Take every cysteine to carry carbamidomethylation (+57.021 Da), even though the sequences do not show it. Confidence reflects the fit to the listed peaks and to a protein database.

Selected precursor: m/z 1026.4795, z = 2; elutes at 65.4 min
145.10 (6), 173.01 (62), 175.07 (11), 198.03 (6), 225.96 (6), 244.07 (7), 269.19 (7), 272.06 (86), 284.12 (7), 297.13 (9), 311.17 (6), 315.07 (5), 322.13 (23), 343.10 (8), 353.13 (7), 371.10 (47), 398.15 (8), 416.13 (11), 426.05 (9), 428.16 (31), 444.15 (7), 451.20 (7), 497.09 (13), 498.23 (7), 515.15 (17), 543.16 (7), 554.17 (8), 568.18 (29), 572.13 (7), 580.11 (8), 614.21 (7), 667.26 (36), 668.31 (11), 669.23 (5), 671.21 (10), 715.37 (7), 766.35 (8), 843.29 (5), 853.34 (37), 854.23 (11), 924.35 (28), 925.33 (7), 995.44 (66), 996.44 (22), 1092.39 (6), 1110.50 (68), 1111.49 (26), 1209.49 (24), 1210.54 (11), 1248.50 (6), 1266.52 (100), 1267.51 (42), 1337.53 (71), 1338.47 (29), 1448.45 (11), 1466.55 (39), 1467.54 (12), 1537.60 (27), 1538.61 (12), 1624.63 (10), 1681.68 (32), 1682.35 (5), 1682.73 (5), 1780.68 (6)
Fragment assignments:
- 145.10: a1
- 173.01: b1
- 175.07: y1
- 244.07: a2
- 272.06: b2
- 322.13: y2
- 343.10: a3
- 353.13: b3-H2O
- 371.10: b3
- 428.16: b4
- 451.20: y3
- 497.09: b5-H2O
- 515.15: b5
- 568.18: b6-H2O
- 580.11: y4
- 667.26: y5
- 668.31: y5 iso1
- 715.37: b7
- 766.35: y6
- 843.29: b9
- 853.34: y7
- 854.23: y7 iso1
- 924.35: y8
- 925.33: y8 iso1
- 995.44: y9
- 996.44: y9 iso1
- 1092.39: y10-H2O
- 1110.50: y10
- 1111.49: y10 iso1
- 1209.49: y11
- 1210.54: y11 iso1
- 1248.50: y12-H2O
- 1266.52: y12
- 1267.51: y12 iso1
- 1337.53: y13
- 1338.47: y13 iso1
- 1466.55: y14
- 1467.54: y14 iso1
- 1537.60: y15
- 1538.61: y15 iso1
- 1624.63: y16
- 1681.68: y17
- 1780.68: y18
Match: (+43.01)-EVVGSAEAGVDAASVSEEFR
Match confidence: 0.90
Calculated mass: 2050.9443 Da; Matched intensity: 88%; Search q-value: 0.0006; Measured neutral mass: 2050.944 Da; Order taken from the database: none

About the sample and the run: Proteins were proteolysed with trypsin. Fragmented by HCD. Fragment tolerance: 0.5 m/z.